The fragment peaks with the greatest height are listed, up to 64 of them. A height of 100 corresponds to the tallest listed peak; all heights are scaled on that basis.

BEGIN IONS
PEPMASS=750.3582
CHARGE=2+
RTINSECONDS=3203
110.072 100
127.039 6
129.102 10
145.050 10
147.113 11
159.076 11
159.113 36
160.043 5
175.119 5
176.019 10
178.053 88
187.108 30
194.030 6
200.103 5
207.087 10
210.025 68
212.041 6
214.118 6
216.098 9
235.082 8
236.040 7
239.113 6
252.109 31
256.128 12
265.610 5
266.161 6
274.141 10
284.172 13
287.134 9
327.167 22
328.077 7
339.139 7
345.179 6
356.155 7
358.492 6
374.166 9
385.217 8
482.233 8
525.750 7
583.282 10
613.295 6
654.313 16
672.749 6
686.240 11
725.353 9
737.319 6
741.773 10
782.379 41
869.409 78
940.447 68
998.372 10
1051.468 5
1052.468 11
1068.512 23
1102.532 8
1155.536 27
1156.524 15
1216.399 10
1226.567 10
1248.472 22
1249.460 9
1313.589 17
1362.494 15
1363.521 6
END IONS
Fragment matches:
y1 +R: 175.119
y4 +SGY: 482.233
y5 +T: 583.282
y6 +A: 654.313
y7 +A: 725.353
y8 +G: 782.379
y9 +S: 869.409
y10 +A: 940.447
y11 +Q: 1068.512
y12 +S: 1155.536
y13 +A: 1226.567
y14 +S: 1313.589
b2 +SV: 187.108
b3 +S: 274.141
b4 +A: 345.179
y11-NH3: 1051.468
y11-H2O++: 525.750
b3-H2O: 256.128
b4-H2O: 327.167
b7-H2O: 613.295
a2: 159.113
internal-SA: 159.076
internal-QA: 200.103
internal-SQ: 216.098
internal-ASQ: 287.134
internal-SASQ: 374.166
Peptide: SVSASQASGAATSGYR, probability 99%
PTMs: none
Molecular formula: C60H98N20O25
Calculated mass: 1498.7012 Da
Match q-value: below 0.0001
Stretches of unproven order: S1-V2, S13-Y15

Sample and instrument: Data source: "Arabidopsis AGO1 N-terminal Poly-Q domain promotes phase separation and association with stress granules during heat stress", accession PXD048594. The sample originates from Arabidopsis thaliana. GFP-trap magnetic IP from ground seedlings, on-bead trypsin digestion, nanoLC-MS/MS on Q Exactive Plus with EASY-nanoLC 1000; Mascot and Proline spectral counts. Conditions of this sample: material: seedlings, GFP immunoprecipitate. For digestion, trypsin was used. Instrument: Q Exactive Plus.